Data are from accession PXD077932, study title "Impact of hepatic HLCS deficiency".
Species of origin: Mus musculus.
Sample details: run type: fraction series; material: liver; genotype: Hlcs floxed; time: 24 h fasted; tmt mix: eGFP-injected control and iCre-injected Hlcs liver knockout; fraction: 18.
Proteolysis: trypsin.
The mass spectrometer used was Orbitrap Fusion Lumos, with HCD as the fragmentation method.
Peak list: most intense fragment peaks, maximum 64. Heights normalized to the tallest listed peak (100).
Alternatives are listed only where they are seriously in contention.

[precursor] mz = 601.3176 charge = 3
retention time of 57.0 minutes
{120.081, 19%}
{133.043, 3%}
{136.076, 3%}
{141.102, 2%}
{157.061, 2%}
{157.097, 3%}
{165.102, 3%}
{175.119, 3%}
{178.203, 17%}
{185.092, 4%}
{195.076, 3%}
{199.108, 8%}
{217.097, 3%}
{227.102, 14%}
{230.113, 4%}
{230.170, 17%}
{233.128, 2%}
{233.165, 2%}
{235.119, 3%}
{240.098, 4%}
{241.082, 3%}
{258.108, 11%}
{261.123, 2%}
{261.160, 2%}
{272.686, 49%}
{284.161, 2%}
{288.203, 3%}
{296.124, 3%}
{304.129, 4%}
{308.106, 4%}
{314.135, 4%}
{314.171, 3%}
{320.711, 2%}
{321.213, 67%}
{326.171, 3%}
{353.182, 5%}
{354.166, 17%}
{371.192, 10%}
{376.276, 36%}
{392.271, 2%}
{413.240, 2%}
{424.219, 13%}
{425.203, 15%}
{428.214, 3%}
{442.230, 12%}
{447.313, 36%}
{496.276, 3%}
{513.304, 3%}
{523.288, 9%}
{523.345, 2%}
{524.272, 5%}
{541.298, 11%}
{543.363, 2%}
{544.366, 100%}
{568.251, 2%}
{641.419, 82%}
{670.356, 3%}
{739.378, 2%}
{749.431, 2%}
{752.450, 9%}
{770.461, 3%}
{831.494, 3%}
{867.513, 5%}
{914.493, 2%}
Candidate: QELAVFC(+57.02)SPEPPAK(+229.16)
Reliability: 0.99
Elemental formula: C78[13C]4H129N18[15N]O24S
Monoisotopic mass: 1800.9283 Da
Intensity explained: 87%
Bond coverage: 10 of 13
Observed mass: 1800.931 Da
Residues the ladder does not order: Q1-E2, F6-S8
Labelled peaks: 376.276 -> y1, 447.313 -> y2, 544.366 -> y3, 272.686 -> y3++, 641.419 -> y4, 321.213 -> y4++, 770.461 -> y5, 867.513 -> y6, 258.108 -> b2, 371.192 -> b3, 442.230 -> b4, 541.298 -> b5, 752.450 -> y5-H2O, 240.098 -> b2-H2O, 241.082 -> b2-NH3, 353.182 -> b3-H2O, 354.166 -> b3-NH3, 424.219 -> b4-H2O, 425.203 -> b4-NH3, 523.288 -> b5-H2O, 524.272 -> b5-NH3, 670.356 -> b6-H2O, 230.113 -> a2, 513.304 -> a5, 157.097 -> int. SP-CO, 185.092 -> int. SP, 199.108 -> int. PE-CO, 227.102 -> int. PE, 296.124 -> int. SPE-H2O, 308.106 -> int. FC(+57.02), 314.135 -> int. SPE, 314.171 -> int. ELA, 413.240 -> int. ELAV, 120.081 -> imm F, 133.043 -> imm C(cam), 230.170 -> whole tag